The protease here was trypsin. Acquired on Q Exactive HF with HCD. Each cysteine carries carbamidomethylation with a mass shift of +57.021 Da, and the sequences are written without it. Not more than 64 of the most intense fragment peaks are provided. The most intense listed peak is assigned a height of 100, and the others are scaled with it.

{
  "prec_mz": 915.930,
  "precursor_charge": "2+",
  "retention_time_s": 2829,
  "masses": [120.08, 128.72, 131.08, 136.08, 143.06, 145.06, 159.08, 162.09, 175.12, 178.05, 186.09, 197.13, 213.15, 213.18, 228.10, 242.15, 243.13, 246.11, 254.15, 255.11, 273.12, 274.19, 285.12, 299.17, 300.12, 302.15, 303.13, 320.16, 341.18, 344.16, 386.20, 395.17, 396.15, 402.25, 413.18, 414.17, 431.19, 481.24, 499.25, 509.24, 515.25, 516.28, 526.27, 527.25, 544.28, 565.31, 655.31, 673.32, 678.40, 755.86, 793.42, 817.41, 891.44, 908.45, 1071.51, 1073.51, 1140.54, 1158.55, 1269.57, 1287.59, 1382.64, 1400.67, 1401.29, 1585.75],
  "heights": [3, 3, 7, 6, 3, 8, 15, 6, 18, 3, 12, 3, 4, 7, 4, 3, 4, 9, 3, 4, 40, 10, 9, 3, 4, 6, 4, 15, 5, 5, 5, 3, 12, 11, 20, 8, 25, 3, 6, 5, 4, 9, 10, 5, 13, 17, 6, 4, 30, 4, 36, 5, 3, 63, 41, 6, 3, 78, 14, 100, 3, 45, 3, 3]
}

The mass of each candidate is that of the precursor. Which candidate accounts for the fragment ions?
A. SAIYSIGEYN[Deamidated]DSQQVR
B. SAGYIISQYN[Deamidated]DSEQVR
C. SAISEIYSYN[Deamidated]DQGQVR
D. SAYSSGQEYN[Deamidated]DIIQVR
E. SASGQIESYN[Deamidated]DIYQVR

E.

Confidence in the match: 0.99
Fragment ions: y10 = 1287.59; y9 = 1158.55; y7 = 908.45; y11 = 1400.67; y8 = 1071.51; SGQ internal = 273.12; y6 = 793.42; y5 = 678.40; b5 = 431.19; b5-H2O = 413.18; y1 = 175.12; y4 = 565.31; b2 = 159.08; y10-H2O = 1269.57; b6 = 544.28; GQ internal = 186.09; y3 = 402.25; y2 = 274.19; b6-H2O = 526.27; b4-H2O = 285.12; a6 = 516.28; b3 = 246.11; b5-NH3 = 414.17; SG internal = 145.06; a2 = 131.08; imm. Y = 136.08; b7-H2O = 655.31; SGQI internal = 386.20; b6-NH3 = 527.25; ASGQ internal = 344.16; SGQ-H2O internal = 255.11; b7 = 673.32; IE internal = 243.13; b4 = 303.13; y12-H2O++ = 755.86; b3-H2O = 228.10; y9-H2O = 1140.54; y13 = 1585.75; QI internal = 242.15; GQI internal = 299.17